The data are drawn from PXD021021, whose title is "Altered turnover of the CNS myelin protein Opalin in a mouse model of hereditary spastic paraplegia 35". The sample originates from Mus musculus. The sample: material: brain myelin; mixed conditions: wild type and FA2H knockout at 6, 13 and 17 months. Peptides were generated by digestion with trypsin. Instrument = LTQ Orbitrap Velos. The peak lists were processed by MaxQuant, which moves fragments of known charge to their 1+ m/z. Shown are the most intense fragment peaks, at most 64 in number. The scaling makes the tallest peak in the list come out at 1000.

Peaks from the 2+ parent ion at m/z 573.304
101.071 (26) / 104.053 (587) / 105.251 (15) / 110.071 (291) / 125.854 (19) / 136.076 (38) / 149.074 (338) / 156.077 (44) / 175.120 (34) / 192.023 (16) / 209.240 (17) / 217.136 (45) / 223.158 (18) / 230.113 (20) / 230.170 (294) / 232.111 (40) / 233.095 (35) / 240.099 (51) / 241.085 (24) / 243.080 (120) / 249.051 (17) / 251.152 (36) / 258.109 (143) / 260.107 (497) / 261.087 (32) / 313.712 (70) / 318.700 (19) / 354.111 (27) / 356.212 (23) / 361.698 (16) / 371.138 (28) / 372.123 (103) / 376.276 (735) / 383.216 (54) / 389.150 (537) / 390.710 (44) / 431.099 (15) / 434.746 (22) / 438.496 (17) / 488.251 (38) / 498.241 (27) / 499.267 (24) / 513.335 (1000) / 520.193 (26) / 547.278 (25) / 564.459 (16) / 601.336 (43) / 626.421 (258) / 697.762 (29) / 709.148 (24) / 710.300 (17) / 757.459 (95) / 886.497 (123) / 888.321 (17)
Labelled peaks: [(376.276, "y1"), (513.335, "y2"), (626.421, "y3"), (757.459, "y4"), (886.497, "y5"), (260.107, "b2"), (389.150, "b3"), (520.193, "b4"), (434.746, "y5-H2O^2"), (499.267, "y6-NH3^2"), (243.080, "b2-NH3"), (371.138, "b3-H2O"), (372.123, "b3-NH3"), (232.111, "a2"), (230.113, "internal QE-CO"), (240.099, "internal QE-H2O"), (251.152, "internal LH"), (258.109, "internal QE"), (101.071, "immonium Q"), (104.053, "immonium M"), (110.071, "immonium H"), (230.170, "intact tag")]
Candidate sequences:
* MQEMLHK[TMT6plex]: 98%
Calculated mass: 1144.5936 Da; Bond coverage: 5 of 6; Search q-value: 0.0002; Source protein: Septin-4 (Septin4, P28661); Position in protein: 463-469; Precursor neutral mass: 1144.593 Da